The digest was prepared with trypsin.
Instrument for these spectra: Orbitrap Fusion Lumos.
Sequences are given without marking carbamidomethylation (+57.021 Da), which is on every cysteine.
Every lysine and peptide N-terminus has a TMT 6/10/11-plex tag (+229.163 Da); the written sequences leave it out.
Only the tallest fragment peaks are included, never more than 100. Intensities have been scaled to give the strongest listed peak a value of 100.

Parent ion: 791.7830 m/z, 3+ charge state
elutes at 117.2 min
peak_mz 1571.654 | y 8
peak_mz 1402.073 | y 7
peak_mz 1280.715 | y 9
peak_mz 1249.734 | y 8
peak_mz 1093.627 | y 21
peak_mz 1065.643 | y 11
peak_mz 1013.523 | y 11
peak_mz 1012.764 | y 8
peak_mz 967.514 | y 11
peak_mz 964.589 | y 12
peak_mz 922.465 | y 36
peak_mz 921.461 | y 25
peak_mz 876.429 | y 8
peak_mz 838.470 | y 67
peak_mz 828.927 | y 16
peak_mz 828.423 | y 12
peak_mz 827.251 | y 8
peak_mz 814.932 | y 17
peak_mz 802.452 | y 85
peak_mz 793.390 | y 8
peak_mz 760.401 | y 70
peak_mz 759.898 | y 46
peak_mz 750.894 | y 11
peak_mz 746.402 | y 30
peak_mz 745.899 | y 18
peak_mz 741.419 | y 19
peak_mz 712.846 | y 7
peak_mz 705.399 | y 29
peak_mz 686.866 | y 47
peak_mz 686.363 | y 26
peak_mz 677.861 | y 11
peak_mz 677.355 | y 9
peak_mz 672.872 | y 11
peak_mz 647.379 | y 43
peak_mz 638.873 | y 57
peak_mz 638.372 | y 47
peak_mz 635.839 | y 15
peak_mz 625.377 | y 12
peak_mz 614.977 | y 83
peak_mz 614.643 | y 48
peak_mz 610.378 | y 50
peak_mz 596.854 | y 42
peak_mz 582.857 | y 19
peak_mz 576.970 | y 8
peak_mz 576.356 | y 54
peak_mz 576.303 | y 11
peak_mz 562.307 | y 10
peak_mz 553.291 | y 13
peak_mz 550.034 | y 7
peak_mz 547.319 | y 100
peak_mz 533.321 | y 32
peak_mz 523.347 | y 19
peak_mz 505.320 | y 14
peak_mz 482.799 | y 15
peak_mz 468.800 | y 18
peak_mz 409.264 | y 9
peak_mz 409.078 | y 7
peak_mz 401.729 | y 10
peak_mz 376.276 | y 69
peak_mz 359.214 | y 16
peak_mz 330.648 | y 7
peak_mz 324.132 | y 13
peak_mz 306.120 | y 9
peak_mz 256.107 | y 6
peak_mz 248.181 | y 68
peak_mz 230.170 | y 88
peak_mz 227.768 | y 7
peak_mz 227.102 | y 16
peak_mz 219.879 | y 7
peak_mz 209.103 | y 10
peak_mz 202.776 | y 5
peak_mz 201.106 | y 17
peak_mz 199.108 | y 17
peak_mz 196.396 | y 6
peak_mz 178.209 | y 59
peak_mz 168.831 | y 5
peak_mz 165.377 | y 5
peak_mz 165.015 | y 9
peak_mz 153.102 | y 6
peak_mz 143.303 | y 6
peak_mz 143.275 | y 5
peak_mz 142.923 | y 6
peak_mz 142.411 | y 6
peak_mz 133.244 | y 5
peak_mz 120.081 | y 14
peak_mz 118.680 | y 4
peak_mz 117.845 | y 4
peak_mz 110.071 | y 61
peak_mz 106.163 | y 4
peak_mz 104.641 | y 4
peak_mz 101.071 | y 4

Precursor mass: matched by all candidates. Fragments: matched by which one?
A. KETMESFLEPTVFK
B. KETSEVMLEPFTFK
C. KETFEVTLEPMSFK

KETFEVTLEPMSFK, labeled C. The matched b and y ions number 3 for A, 3 for B and 14 for C.

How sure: 98%
Matched peaks: F immonium = 120.081, whole tag = 230.170, y1 = 376.276, b3^2 = 409.264, b4^2 = 482.799, y2 = 523.347, b5^2 = 547.319, b6^2 = 596.854, y3 = 610.378, b7-H2O^2 = 638.372, b7-H2O^2 iso1 = 638.873, b7^2 = 647.379, y4 = 741.419, y5 = 838.470, b4 = 964.589, y6 = 967.514, a5 = 1065.643, b5 = 1093.627, y9 = 1280.715